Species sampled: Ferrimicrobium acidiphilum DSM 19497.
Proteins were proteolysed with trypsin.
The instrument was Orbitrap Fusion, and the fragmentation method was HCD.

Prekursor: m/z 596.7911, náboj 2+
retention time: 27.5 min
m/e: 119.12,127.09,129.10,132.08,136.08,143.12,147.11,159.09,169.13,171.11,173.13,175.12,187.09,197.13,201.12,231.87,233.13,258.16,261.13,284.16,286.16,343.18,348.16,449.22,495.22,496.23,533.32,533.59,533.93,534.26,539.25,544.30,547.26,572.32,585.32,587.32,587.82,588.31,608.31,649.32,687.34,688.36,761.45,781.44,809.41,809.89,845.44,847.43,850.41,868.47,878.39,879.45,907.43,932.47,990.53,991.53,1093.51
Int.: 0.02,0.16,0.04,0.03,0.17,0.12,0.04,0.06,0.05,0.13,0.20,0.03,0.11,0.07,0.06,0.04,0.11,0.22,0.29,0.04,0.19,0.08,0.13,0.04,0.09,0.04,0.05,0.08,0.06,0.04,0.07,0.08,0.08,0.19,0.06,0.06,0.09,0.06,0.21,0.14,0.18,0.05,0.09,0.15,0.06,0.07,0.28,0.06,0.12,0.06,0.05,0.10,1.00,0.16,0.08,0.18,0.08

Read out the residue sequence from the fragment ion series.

The 2+ precursor ion, m/z 596.7911, has neutral mass 1191.568 Da.

y series from the C-terminal end, starting value H2O + H+ (19.018):
y1 175.12: +156.10 = R
y(n) 572.32: +397.20 = an unread stretch
y(n) 687.34: +115.02 = D
y(n) 850.41: +163.07 = Y
y(n) 907.43: +57.02 = G
y(n) 1093.51: +186.08 = W
The whole peptide (MH+) lies 99.06 above the last y ion, matching V

b series, read from the N-terminus, beginning at a proton (1.007):
b2 286.16: +285.15 = possibly E + R, or V + W (order not shown)
b3 343.18: +57.02 = G

That gives VWGYD<gap 397.20>R; these steps do not settle the rest.

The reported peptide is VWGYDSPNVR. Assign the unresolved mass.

SPNV accounts for the 397.20 gap (calc. 397.196).
Peptide mass: 1191.567 Da (calculated).

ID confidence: 0.99
Explained peaks: y1 175.12, y5 572.32, y6 687.34, y7 850.41, y8 907.43, y9 1093.51, b2 286.16, b3 343.18, a2 258.16, imm. Y 136.08, imm. W 159.09